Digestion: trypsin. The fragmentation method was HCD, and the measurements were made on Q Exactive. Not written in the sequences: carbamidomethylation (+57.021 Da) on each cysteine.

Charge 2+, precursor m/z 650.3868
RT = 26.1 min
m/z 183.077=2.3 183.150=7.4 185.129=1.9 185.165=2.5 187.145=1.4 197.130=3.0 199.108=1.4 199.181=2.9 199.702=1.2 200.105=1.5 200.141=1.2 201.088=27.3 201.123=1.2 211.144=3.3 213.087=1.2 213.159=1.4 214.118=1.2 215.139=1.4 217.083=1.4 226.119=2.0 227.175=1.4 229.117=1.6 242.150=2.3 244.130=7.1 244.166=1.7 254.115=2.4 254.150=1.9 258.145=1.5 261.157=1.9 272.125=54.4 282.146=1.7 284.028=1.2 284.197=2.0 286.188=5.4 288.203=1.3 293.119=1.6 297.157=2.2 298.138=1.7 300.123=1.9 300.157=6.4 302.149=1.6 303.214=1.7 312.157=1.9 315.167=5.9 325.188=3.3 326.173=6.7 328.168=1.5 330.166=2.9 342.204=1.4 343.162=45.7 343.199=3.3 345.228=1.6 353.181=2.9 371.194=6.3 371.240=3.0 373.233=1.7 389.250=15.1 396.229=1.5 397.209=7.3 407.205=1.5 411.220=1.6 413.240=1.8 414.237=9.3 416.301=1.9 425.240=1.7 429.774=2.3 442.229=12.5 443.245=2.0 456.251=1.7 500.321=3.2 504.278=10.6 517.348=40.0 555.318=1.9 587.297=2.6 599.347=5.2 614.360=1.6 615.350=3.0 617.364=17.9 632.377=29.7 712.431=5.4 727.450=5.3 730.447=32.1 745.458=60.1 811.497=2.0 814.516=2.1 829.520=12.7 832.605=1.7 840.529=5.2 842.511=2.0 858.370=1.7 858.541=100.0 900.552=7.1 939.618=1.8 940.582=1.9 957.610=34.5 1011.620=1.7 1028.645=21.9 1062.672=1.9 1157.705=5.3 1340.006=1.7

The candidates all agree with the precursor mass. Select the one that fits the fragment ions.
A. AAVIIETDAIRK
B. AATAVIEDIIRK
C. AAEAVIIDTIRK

Answer: C

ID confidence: 99%
Annotated peaks: y7 858.541; y6 745.458; b3 272.125; b4 343.162; y4 517.348; y8 957.610; y5 632.377; internal AE 201.088; y9 1028.645; b5 442.229; a5 414.237; a3 244.130; internal EAV 300.157; internal AEAV 371.194; a4 315.167; y2-NH3 286.188; y10 1157.705; y6-H2O 727.450; y7-H2O 840.529; y4-NH3 500.321; y5-NH3 615.350; internal TI-H2O 197.130; internal TIR 371.240; internal II-CO 199.181; internal IDT 330.166; internal VI-CO 185.165; b3-H2O 254.115; y7++ 429.774; internal AE-H2O 183.077; internal AVI 284.197; b6 555.318; y3 416.301; internal IDT-H2O 312.157; y8-NH3 940.582; internal EAVI 413.240; y2 303.214; y9-NH3 1011.620; y6++ 373.233; internal EAV-H2O 282.146; y5-H2O 614.360; internal ID 229.117; internal VI 213.159; internal TI-CO 187.145; internal IID 342.204; internal TI 215.139; internal DT 217.083; internal II 227.175; internal ID-CO 201.123